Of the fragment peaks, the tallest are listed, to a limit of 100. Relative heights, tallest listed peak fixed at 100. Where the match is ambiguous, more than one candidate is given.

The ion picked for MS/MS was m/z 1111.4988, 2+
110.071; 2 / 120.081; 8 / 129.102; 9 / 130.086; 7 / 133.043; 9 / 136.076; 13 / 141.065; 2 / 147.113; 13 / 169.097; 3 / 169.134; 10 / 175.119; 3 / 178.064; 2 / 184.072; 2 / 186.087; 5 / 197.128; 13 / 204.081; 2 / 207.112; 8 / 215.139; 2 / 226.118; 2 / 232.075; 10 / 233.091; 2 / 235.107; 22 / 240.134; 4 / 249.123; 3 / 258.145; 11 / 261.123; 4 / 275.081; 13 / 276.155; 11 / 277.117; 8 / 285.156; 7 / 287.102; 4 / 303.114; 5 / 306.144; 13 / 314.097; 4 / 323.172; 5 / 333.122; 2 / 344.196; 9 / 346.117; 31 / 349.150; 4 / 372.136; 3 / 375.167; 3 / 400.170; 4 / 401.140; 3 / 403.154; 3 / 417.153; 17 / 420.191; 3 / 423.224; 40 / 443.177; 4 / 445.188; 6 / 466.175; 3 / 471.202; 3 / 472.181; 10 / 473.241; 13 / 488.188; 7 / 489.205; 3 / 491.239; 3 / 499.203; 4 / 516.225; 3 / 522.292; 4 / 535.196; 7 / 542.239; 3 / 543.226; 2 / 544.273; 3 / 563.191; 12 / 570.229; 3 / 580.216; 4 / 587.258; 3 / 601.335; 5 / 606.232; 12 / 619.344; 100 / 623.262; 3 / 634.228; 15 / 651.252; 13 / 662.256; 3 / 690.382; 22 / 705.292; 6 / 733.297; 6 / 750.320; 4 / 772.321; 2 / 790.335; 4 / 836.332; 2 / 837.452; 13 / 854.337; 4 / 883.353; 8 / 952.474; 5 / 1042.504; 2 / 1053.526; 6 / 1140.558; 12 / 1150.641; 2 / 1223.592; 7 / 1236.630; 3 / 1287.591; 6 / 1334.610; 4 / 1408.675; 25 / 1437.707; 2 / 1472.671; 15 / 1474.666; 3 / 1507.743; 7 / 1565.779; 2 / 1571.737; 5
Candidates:
  YAAC(cam)NAVGQM(ox)STDFAPVFEK: confident
Elemental formula: C97H144N24O32S2 | Calculated mass: 2220.9820 Da | Intensity explained: 78% | Cleavages seen: 17 of 19 | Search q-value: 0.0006 | Order not fixed by the main ion series: Y1-A2, G8-Q9
Annotation: 147.113 [y1] | 276.155 [y2] | 423.224 [y3] | 522.292 [y4] | 619.344 [y5] | 690.382 [y6] | 837.452 [y7] | 952.474 [y8] | 1053.526 [y9] | 1140.558 [y10] | 1287.591 [y11] | 1472.671 [y13] | 1571.737 [y14] | 235.107 [b2] | 306.144 [b3] | 466.175 [b4] | 580.216 [b5] | 651.252 [b6] | 750.320 [b7] | 129.102 [y1-H2O] | 130.086 [y1-NH3] | 258.145 [y2-H2O] | 601.335 [y5-H2O] | 1223.592 [y11-CH4SO] | 1408.675 [y13-CH4SO] | 1507.743 [y14-CH4SO] | 563.191 [b5-NH3] | 634.228 [b6-NH3] | 733.297 [b7-NH3] | 207.112 [a2] | 623.262 [a6] | 169.097 [internal AP] | 169.134 [internal PV-CO] | 186.087 [internal NA] | 197.128 [internal PV] | 204.081 [internal AC(cam)-CO] | 232.075 [internal AC(cam)] | 249.123 [internal FE-CO] | 275.081 [internal C(cam)N] | 277.117 [internal FE] | 285.156 [internal NAV] | 303.114 [internal AAC(cam)] | 333.122 [internal GQM(ox)] | 344.196 [internal PVF] | 346.117 [internal AC(cam)N] | 417.153 [internal AAC(cam)N] | 445.188 [internal C(cam)NAV] | 473.241 [internal PVFE] | 120.081 [Imm-F] | 133.043 [Imm-C(cam)] | 136.076 [Imm-Y]

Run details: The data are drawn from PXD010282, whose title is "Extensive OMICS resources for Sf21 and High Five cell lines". The study's record names Spodoptera frugiperda and Trichoplusia ni. Sample details: strain: Sf21; material: cells; extract: tryptic peptides, high pH reversed-phase prefractionated; method: MaxQuant Andromeda peak list, HCD FTMS. The digesting enzyme was trypsin. Charge deconvolution was applied to those fragments whose charge was readable.